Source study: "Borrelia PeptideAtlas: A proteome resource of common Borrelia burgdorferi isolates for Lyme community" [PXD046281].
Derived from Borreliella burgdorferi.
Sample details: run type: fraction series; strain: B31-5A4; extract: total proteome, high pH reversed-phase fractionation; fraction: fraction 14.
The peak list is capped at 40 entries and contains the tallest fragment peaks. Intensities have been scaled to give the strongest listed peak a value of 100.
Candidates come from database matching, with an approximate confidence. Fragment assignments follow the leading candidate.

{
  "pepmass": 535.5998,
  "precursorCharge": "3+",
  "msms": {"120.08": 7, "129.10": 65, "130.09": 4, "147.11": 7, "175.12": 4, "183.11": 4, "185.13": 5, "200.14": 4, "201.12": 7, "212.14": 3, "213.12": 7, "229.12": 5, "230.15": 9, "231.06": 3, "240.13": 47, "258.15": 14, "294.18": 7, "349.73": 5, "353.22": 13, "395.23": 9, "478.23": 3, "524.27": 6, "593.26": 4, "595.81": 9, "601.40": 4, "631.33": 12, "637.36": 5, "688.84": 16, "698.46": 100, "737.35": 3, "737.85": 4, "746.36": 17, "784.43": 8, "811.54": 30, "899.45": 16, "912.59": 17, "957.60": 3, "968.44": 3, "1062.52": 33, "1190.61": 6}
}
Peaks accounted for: 129.10: y1-H2O; 1062.52: y8; 746.36: y12 2+; 688.84: y11 2+; 899.45: y7; 631.33: y10 2+; 595.81: y9 2+; 395.23: y3; 784.43: y6; 201.12: a2; 120.08: F immonium; 147.11: y1; 294.18: y2; 524.27: y4; 1190.61: y9; 637.36: y5; 229.12: b2; 737.85: y12-NH3 2+; 130.09: y1-NH3; 737.35: y12-H2O 2+; 968.44: b8; 478.23: int N(deam)AKY
Possible identities:
#1 IDN(deam)AKYDFLETFK (prob. 0.99)
Monoisotopic mass: 1603.7770 Da | Mass error: +0.4 ppm | Matched intensity: 48% | Cleavages seen: 12 of 12 | Measured neutral mass: 1603.778 Da | Residues the ladder does not order: none